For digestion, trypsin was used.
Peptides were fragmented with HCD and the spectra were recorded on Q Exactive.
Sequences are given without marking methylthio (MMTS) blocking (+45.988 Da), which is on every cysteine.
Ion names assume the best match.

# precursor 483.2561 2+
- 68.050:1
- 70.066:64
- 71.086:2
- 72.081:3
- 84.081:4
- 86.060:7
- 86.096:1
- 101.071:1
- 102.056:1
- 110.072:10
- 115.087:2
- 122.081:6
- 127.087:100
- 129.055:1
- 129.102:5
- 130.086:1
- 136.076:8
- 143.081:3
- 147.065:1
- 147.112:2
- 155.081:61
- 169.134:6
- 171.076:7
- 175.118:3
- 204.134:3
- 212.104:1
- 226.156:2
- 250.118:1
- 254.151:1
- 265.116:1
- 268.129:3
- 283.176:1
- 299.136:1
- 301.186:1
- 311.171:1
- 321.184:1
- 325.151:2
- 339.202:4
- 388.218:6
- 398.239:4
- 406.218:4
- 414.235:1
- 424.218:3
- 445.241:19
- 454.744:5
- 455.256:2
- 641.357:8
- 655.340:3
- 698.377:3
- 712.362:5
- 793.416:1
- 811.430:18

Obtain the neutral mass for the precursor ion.
964.498 Da, from (m/z − 1.00728) × 2.

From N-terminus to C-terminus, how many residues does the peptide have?
Number of residues: 11.

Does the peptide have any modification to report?
Yes; oxidation on P5.

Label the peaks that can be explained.
147.112 (y1 +K), 204.134 (y2 +G), 301.186 (y3 +P), 398.239 (y4 +P), 455.256 (y5 +G), 655.340 (y7 +P[Oxidation]S), 712.362 (y8 +G), 811.430 (y9 +V), 406.218 (y9^2+), 454.744 (y10^2+ +P), 155.081 (b2 +GP), 254.151 (b3 +V), 311.171 (b4 +G), 424.218 (b5 +P[Oxidation]), 129.102 (y1-H2O), 130.086 (y1-NH3), 283.176 (y3-H2O), 793.416 (y9-H2O), 127.087 (a2), 226.156 (a3), 143.081 (int. GP[Oxidation]-CO), 171.076 (int. GP[Oxidation]), 70.066 (immonium P), 72.081 (immonium V), 84.081 (immonium K-NH3)

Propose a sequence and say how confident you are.
GPVGP[Oxidation]SGPPGK
Confidence: 85%

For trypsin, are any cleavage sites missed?
None present.

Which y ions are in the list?
y1, y2, y3, y4, y5, y7, y8, y9 and y10.

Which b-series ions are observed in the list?
b2, b3, b4 and b5.

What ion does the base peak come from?
At m/z 127.087: a2, corresponding to the first 2 residues (GP), charge 1+, minus CO.